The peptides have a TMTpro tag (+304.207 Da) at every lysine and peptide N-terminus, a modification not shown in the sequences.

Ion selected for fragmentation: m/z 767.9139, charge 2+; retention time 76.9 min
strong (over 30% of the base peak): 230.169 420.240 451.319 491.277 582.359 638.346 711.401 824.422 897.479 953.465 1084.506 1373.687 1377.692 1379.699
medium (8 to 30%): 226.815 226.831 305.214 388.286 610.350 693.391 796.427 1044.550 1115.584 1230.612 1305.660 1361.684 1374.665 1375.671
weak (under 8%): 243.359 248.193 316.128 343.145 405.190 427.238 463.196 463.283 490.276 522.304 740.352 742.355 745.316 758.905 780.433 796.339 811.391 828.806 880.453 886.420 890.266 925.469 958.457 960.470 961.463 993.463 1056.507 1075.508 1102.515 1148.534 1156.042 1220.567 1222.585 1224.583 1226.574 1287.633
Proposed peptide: DAFWEMK
How sure: firm
Modified residues: only the fixed ones; Formula: C59[13C]14H109N11[15N]4O18S; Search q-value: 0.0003; Precursor neutral mass: 1533.813 Da
Ion assignments:
whole tag	305.21
internal WE	316.13
internal AFW	405.19
b1	420.24
y1	451.32
internal FWE	463.20
a2	463.28
b2	491.28
y2	582.36
a3	610.35
b3	638.35
y3-H2O	693.39
y3	711.40
precursor-H2O++	758.91
a4	796.43
b4	824.42
y4-NH3	880.45
y4	897.48
a5	925.47
b5	953.47
y5	1044.55
a6	1056.51
b6	1084.51
y6	1115.58

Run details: Digestion protease: trypsin. Source instrument: Orbitrap Fusion Lumos.